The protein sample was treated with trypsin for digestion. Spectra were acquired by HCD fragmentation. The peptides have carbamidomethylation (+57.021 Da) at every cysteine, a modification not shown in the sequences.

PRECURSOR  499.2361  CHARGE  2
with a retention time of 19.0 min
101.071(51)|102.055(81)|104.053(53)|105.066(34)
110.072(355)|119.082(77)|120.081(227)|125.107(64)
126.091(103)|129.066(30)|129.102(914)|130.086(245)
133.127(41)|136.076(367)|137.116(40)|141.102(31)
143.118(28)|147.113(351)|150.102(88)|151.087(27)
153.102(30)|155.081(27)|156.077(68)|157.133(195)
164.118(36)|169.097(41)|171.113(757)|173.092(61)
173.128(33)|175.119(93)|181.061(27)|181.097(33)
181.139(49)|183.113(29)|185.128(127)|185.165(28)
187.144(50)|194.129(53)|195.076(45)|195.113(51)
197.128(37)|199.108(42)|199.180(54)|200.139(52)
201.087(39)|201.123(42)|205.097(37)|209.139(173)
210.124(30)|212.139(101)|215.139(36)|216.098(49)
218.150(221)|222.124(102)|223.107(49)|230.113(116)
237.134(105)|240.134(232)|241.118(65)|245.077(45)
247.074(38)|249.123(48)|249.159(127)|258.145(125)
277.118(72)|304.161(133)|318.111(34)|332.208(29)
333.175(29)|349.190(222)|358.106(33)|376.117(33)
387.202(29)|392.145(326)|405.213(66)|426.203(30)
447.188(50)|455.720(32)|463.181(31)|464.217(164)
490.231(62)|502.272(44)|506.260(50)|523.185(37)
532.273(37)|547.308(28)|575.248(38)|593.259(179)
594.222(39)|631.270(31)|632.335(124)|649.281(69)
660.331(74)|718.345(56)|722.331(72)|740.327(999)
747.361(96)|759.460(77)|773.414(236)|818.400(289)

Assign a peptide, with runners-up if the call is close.
1) (+42.01)-SKFEDMAK: 99%

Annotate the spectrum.
a1 102.06
imm M 104.05
imm F 120.08
y1-H2O 129.10
y1-NH3 130.09
y1 147.11
y2-H2O 200.14
y2-NH3 201.12
y2 218.15
b2-H2O 240.13
b2-NH3 241.12
b2 258.15
int. DMA 318.11
y3 349.19
int. EDM-H2O 358.11
int. EDM 376.12
b3-H2O 387.20
int. FED 392.15
b3 405.21
y7-NH3++ 426.20
y4-NH3 447.19
y4 464.22
precursor-H2O++ 490.23
int. FEDM 523.19
y5-H2O 575.25
y5 593.26
b5-H2O 631.27
b5 649.28
y6 740.33

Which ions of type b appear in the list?
b2, b3 and b5.